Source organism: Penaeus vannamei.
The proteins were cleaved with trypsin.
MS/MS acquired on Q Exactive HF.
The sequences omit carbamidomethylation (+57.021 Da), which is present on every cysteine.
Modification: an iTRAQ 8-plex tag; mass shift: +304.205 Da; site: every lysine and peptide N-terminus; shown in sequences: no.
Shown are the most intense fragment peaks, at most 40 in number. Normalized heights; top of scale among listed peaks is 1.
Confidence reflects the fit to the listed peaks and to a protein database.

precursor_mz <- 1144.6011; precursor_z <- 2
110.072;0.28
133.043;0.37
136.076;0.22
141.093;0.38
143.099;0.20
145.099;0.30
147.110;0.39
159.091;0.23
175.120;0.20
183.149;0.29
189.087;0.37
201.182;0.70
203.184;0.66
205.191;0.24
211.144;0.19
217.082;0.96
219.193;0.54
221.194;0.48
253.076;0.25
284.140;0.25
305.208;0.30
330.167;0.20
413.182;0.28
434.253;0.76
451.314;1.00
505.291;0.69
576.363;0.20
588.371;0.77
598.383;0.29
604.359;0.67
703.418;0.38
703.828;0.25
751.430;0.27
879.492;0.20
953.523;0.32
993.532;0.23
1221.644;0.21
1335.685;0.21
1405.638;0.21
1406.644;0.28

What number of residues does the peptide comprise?
14 amino acid residues.

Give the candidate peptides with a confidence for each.
- EAVFQNLDNPEEFK (99%)

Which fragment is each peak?
451.314 y1; 598.383 y2; 953.523 y5; 434.253 b1; 505.291 b2; 604.359 b3; 751.430 b4; 879.492 b5; 993.532 b6; 1221.644 b8; 1335.685 b9; 576.363 a3

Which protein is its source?
Sulfide:quinone oxidoreductase, mitochondrial (C7M84_002217, A0A423TRI4), residues 168 to 181 (shared; other genes: 1).

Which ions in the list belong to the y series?
y1, y2 and y5.

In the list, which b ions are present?
b1, b2, b3, b4, b5, b6, b8 and b9.